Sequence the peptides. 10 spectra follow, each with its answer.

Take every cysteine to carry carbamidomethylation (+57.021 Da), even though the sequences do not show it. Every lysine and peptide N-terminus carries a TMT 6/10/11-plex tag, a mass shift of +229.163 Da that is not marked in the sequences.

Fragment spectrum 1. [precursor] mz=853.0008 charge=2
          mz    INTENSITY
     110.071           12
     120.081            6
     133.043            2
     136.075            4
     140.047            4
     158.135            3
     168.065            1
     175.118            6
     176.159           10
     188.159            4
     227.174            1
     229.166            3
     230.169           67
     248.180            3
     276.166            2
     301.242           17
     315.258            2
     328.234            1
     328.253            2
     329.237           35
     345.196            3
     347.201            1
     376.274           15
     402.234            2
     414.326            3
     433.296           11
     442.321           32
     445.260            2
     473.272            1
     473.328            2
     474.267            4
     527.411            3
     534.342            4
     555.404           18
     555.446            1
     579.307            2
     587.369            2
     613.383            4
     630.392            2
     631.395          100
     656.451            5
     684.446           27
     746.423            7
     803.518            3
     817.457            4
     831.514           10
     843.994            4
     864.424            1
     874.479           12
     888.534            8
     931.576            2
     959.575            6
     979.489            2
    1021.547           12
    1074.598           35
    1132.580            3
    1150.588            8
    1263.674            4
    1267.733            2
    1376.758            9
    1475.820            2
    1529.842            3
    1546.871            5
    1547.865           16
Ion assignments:
120.081  imm. F
227.174  LL internal
230.169  whole tag
301.242  a1
329.237  b1
376.274  y1
414.326  a2
433.296  y2
442.321  b2
527.411  a3
534.342  y3
555.404  b3
613.383  y4-H2O
631.395  y4
656.451  a4
684.446  b4
746.423  y5
803.518  a5
817.457  y6
831.514  b5
843.994  precursor-H2O++
874.479  y7
888.534  b6
931.576  a7
959.575  b7
1021.547  y8
1074.598  b8
1132.580  y9-H2O
1150.588  y9
1263.674  y10
1376.758  y11
Possible identities:
1) VLLEFGADPTGK - secure
Modifications: only the fixed ones; Order not shown by the fragments: none

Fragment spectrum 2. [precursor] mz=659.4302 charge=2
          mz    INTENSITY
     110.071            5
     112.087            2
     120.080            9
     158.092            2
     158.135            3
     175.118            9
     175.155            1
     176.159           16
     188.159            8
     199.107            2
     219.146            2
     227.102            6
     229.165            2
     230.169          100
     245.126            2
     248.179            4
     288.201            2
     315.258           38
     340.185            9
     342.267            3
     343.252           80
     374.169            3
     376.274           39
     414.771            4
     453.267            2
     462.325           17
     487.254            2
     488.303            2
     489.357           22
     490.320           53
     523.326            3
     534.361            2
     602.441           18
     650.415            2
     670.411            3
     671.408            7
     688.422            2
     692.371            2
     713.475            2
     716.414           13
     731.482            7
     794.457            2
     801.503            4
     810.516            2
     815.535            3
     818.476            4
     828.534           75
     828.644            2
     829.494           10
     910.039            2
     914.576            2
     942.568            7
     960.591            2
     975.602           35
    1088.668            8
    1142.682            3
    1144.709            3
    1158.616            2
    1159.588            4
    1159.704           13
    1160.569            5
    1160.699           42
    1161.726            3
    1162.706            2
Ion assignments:
120.080  imm. F
199.107  PE-CO internal
227.102  PE internal
230.169  whole tag
245.126  FP internal
315.258  a1
340.185  PEL internal
343.252  b1
374.169  FPE internal
376.274  y1
414.771  y5++
453.267  PELL internal
462.325  a2
487.254  FPEL internal
488.303  y6++
489.357  y2
490.320  b2
602.441  y3
650.415  precursor-H2O++
688.422  a4
713.475  y4-H2O
716.414  b4
731.482  y4
801.503  a5
828.534  y5
829.494  b5
975.602  y6
Possible identities:
1) LFPELLK - secure
Modifications: only the fixed ones; Order not shown by the fragments: none

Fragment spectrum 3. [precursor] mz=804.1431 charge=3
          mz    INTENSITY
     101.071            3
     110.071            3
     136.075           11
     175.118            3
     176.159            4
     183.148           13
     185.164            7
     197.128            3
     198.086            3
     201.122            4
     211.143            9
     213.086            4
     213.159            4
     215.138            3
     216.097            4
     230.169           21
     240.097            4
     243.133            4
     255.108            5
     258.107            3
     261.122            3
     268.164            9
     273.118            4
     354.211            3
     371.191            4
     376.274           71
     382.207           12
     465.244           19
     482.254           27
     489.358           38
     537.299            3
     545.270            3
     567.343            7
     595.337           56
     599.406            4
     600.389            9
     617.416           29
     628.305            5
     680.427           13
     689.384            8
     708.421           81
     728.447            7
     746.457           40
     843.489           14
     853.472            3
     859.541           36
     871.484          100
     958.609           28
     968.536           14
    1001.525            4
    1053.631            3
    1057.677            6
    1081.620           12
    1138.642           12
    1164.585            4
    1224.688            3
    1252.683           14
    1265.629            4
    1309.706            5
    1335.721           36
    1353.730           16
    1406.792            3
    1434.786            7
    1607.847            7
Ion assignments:
101.071  imm. Q
110.071  imm. H
136.075  imm. Y
183.148  PL-CO internal
185.164  VI-CO internal
198.086  NT-H2O internal
201.122  TV internal
211.143  PL internal
213.159  VI internal
215.138  IE-CO internal
216.097  NT internal
230.169  whole tag
240.097  EQ-H2O internal
243.133  IE internal
255.108  GNT-H2O internal
258.107  EQ internal
261.122  YP internal
268.164  PLG internal
273.118  GNT internal
371.191  IEQ internal
376.274  y1
382.207  PLGN internal
482.254  b2
489.358  y2
567.343  a3
595.337  b3
599.406  y3-H2O
600.389  y3-NH3
617.416  y3
680.427  a4
708.421  b4
728.447  y4-H2O
746.457  y4
843.489  y13-NH3++
853.472  b5-H2O
859.541  y5
871.484  b5
958.609  y6
968.536  b6
1053.631  a7
1057.677  y7
1081.620  b7
1138.642  b8
1224.688  a9
1252.683  b9
1335.721  b10-H2O
1353.730  b10
1434.786  b11-H2O
Possible identities:
1) DHLIYPLGNTVVIEQIK - secure
Modifications: only the fixed ones; Order not shown by the fragments: D1-H2

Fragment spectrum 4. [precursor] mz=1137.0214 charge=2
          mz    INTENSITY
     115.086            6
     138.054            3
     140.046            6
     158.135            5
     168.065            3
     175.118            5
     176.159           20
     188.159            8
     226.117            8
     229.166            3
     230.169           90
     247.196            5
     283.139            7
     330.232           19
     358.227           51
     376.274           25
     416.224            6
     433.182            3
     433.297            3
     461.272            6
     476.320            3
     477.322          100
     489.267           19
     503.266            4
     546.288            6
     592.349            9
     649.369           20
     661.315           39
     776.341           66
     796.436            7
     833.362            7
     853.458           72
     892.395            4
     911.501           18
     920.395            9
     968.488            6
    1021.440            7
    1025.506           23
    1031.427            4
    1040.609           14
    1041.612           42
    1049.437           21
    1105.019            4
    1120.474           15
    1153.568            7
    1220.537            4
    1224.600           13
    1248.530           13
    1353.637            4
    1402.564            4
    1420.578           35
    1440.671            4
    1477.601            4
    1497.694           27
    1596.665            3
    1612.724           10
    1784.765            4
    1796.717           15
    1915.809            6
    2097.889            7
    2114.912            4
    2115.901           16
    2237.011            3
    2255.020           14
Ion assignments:
230.169  whole tag
330.232  a1
358.227  b1
376.274  y1
461.272  a2
477.322  y2
489.267  b2
546.288  b3
592.349  y3
649.369  y4
661.315  b4
776.341  b5
796.436  y5
833.362  b6
853.458  y6
892.395  a7
920.395  b7
968.488  y7
1021.440  a8
1025.506  y8
1031.427  b8-H2O
1049.437  b8
1120.474  b9
1153.568  y9
1220.537  a10
1224.600  y10
1248.530  b10
1353.637  y11
1402.564  b12-H2O
1420.578  b12
1440.671  y12
1477.601  b13
1497.694  y13
1612.724  y14
1784.765  y16
1796.717  b16
1915.809  y17
Possible identities:
1) QMGDDGSEAQGDGFGDTK - secure
Modifications: only the fixed ones; Order not shown by the fragments: none

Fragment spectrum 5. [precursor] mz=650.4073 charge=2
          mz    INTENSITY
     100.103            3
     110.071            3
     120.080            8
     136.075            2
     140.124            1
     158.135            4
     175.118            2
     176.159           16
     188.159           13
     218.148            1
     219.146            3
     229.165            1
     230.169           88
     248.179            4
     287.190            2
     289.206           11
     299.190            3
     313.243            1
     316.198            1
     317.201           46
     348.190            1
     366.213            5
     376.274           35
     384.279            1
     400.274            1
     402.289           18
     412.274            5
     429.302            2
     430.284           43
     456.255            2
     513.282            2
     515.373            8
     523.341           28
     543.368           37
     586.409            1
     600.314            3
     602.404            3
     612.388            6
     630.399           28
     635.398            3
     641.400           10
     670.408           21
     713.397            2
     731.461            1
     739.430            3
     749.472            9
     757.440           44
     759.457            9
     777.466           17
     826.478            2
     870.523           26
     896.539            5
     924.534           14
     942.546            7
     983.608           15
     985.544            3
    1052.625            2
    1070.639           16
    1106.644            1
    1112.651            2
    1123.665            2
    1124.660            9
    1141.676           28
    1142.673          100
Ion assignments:
120.080  imm. F
230.169  whole tag
289.206  a1
317.201  b1
348.190  LSF internal
376.274  y1
402.289  a2
412.274  b2-H2O
430.284  b2
515.373  a3
523.341  y2
543.368  b3
602.404  a4
612.388  b4-H2O
630.399  b4
641.400  precursor-H2O++
670.408  y3
739.430  y4-H2O
749.472  a5
757.440  y4
759.457  b5-H2O
777.466  b5
870.523  y5
896.539  a6
924.534  b6
983.608  y6
Possible identities:
1) SLLSFFK - secure
Modifications: only the fixed ones; Order not shown by the fragments: none

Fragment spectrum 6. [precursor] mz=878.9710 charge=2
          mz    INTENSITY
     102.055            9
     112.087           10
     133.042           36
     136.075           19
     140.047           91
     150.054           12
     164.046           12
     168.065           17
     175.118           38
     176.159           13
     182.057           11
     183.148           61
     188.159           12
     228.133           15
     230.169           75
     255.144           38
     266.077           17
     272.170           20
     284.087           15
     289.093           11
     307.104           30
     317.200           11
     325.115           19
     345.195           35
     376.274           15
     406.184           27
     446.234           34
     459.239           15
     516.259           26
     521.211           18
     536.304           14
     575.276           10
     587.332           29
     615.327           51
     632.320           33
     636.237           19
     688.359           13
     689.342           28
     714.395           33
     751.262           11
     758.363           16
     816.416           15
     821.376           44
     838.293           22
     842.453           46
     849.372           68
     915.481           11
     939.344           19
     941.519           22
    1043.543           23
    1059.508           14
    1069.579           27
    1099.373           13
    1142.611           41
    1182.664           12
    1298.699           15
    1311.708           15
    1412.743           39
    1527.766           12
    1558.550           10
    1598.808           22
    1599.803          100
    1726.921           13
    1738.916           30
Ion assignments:
102.055  imm. E
112.087  imm. R-NH3
175.118  y1
230.169  whole tag
255.144  y2-NH3
272.170  y2
317.200  a1
345.195  b1
446.234  y4
459.239  b2
516.259  b3
575.276  y5
587.332  a4
615.327  b4
688.359  y6
714.395  b5
816.416  y7
842.453  b6
915.481  y8
941.519  b7
1043.543  y9
1069.579  b8
1142.611  y10
1182.664  b9
1298.699  y12
1311.708  b10
1412.743  y13
Possible identities:
1) DNGVVQVQIESSPR - secure
Modifications: only the fixed ones; Order not shown by the fragments: none

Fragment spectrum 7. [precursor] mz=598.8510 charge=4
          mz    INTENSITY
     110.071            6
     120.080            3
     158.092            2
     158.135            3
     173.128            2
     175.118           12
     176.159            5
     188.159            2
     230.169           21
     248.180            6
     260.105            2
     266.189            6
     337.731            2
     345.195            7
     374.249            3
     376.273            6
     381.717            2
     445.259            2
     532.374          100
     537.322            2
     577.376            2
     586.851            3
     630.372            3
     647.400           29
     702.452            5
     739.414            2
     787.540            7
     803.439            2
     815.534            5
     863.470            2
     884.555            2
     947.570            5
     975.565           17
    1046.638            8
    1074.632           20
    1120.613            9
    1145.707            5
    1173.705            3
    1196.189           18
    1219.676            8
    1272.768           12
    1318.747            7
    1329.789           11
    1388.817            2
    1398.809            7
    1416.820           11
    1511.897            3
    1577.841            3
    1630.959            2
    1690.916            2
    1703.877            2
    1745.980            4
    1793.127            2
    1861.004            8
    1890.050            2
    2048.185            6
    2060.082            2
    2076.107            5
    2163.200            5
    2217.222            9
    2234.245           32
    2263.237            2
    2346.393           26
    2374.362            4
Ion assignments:
158.092  y1-NH3
175.118  y1
230.169  whole tag
260.105  CV internal
345.195  b1
381.717  y4++
532.374  y2
630.372  y3-NH3
647.400  y3
702.452  b2
787.540  a3
815.534  b3
863.470  y5
947.570  a4
975.565  b4
1046.638  a5
1074.632  b5
1120.613  y8
1145.707  a6
1173.705  b6
1219.676  y9
1272.768  b7
1318.747  y10
1329.789  b8
1398.809  b9-H2O
1416.820  b9
1511.897  b10-H2O
1577.841  y12
1630.959  b11
1690.916  y13
1745.980  b12
1861.004  b13
2048.185  y14
Possible identities:
1) DKICVVVGSITDDKR - secure
Modifications: only the fixed ones; Order not shown by the fragments: none

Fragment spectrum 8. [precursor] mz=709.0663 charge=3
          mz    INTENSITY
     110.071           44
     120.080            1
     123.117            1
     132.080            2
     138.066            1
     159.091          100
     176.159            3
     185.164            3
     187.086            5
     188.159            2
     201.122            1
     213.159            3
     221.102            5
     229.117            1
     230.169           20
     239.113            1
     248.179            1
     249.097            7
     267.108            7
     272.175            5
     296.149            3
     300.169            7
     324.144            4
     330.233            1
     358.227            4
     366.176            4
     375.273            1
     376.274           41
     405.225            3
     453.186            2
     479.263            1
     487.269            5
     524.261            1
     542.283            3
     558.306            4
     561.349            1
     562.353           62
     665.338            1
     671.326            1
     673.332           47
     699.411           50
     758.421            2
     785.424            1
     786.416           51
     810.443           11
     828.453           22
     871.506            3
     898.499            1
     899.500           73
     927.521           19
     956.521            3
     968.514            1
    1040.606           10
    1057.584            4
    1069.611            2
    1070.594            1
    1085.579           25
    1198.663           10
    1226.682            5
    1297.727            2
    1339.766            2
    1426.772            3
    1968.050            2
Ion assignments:
110.071  imm. H
159.091  imm. W
185.164  LV-CO internal
201.122  DI-CO internal
213.159  LV internal
229.117  DI internal
230.169  whole tag
239.113  EH-CO internal
249.097  EH-H2O internal
267.108  EH internal
272.175  LW-CO internal
296.149  HW-CO internal
300.169  LW internal
324.144  HW internal
330.233  a1
358.227  b1
366.176  VEH internal
376.274  y1
453.186  EHW internal
479.263  LVEH internal
487.269  b2
558.306  b3
562.353  y2
673.332  b4
699.411  y3
758.421  a5
786.416  b5
810.443  y4-H2O
828.453  y4
871.506  a6
899.500  b6
927.521  y5
1040.606  y6
1057.584  a7
1085.579  b7
1198.663  b8
1226.682  y7
1297.727  b9
1339.766  y8
1426.772  b10
Possible identities:
1) QEADILWLVEHWK - secure
Modifications: only the fixed ones; Order not shown by the fragments: none

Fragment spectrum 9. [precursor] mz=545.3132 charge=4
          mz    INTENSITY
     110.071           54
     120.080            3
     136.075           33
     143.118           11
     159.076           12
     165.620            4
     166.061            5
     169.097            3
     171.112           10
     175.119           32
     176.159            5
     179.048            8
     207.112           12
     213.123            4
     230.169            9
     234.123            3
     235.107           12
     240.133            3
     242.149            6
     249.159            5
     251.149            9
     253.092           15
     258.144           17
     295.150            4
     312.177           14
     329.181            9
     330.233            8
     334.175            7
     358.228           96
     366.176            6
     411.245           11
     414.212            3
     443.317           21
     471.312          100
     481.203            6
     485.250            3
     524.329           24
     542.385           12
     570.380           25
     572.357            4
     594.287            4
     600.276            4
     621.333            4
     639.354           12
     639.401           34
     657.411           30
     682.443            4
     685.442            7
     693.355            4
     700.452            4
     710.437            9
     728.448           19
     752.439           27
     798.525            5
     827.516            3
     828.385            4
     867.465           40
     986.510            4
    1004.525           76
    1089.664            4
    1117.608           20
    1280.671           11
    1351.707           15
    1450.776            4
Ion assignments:
110.071  imm. H
136.075  imm. Y
143.118  AV-CO internal
159.076  SA internal
171.112  AV internal
175.119  y1
207.112  AY-CO internal
230.169  whole tag
235.107  AY internal
240.133  VSA-H2O internal
242.149  AVA internal
251.149  LH internal
253.092  HD internal
258.144  VSA internal
295.150  y2-NH3
312.177  y2
329.181  SAVA internal
330.233  a1
334.175  VAY internal
358.228  b1
366.176  LHD internal
411.245  y3
414.212  YLH internal
443.317  a2
471.312  b2
481.203  HDLD internal
485.250  AYLH internal
524.329  y4
542.385  a3
570.380  b3
639.354  y5
639.401  b4-H2O
657.411  b4
700.452  a5
710.437  b5-H2O
728.448  b5
752.439  y6
827.516  b6
867.465  y7
986.510  y8-H2O
1004.525  y8
1117.608  y9
1280.671  y10
1351.707  y11
1450.776  y12
Possible identities:
1) QLVSAVAYLHDLDIVHR - secure
Modifications: only the fixed ones; Order not shown by the fragments: none

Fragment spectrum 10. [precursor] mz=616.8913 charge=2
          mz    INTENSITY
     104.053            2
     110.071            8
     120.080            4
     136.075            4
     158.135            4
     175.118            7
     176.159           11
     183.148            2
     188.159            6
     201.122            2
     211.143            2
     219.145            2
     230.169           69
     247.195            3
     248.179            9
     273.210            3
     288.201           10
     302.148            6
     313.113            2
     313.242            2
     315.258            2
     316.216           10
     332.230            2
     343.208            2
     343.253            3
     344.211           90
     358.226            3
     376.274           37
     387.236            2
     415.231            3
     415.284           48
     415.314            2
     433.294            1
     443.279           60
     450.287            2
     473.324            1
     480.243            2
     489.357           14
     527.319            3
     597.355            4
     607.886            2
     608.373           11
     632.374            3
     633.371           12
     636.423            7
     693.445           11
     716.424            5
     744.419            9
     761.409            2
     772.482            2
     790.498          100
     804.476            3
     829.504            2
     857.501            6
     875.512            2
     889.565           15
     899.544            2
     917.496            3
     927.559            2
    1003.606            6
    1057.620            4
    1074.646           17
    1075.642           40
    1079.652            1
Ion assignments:
120.080  imm. F
230.169  whole tag
302.148  PGF internal
316.216  a1
344.211  b1
376.274  y1
387.236  y5-NH3++
415.231  PGFL internal
415.284  a2
443.279  b2
489.357  y2
597.355  b4
607.886  precursor-H2O++
608.373  precursor-NH3++
636.423  y3
693.445  y4
716.424  a5
744.419  b5
790.498  y5
829.504  a6
857.501  b6
889.565  y6
Possible identities:
1) NVPGFLK - secure
Modifications: only the fixed ones; Order not shown by the fragments: none

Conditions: Sample from Nematostella vectensis. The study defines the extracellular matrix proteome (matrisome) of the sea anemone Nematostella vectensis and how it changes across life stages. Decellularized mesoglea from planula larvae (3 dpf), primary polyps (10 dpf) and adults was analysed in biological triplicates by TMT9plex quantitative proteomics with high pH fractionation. Proteolysis was carried out with trypsin. Measurements were performed with Q Exactive as the instrument.